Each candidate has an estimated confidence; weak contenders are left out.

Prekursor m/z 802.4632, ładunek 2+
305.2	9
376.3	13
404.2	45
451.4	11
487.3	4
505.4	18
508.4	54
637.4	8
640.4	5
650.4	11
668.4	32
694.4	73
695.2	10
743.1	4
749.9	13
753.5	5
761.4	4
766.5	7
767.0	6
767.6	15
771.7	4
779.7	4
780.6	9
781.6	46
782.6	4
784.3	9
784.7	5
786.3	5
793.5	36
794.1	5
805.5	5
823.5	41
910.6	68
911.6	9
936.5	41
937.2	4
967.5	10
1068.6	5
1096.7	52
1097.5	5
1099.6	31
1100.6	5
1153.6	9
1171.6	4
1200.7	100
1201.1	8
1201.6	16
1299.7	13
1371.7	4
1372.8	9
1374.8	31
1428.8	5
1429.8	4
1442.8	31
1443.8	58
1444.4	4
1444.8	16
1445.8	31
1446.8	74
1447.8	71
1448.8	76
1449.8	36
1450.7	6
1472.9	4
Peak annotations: 1200.7: y(8), 694.4: y(4), 910.6: b(5), 508.4: y(2), 1096.7: b(7), 781.6: b(4), 404.2: b(1), 823.5: y(5), 936.5: y(6), 793.5: precursor-H2O²⁺, 668.4: b(3), 1099.6: y(7), 505.4: b(2), 376.3: a(1), 650.4: b(3)-H2O, 451.4: y(1), 967.5: b(6), 911.6: b(5)+i, 1153.6: b(8), 637.4: y(3), 1100.6: y(7)+i, 805.5: y(5)-H2O, 1097.5: b(7)+i, 1068.6: a(7), 640.4: a(3), 753.5: a(4), 782.6: b(4)+i, 487.3: b(2)-H2O
Proposed sequence: [TMTpro]-VTYIEGEGK[TMTpro] - 0.99
Precursor mass error: +0.3 ppm
Bond coverage: 8 of 8
Taxon: Streptomyces formicae
Order not fixed by the main ion series: none

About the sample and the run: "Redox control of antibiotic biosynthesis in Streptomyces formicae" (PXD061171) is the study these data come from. Species sampled: Streptomyces formicae. Sample details: material: whole-cell biomass; medium: SFM agar; time: 5 days growth. The protein sample was treated with trypsin for digestion. Acquisition: CID on Orbitrap Eclipse. Fragment masses are of low resolution, good to about 0.5 m/z.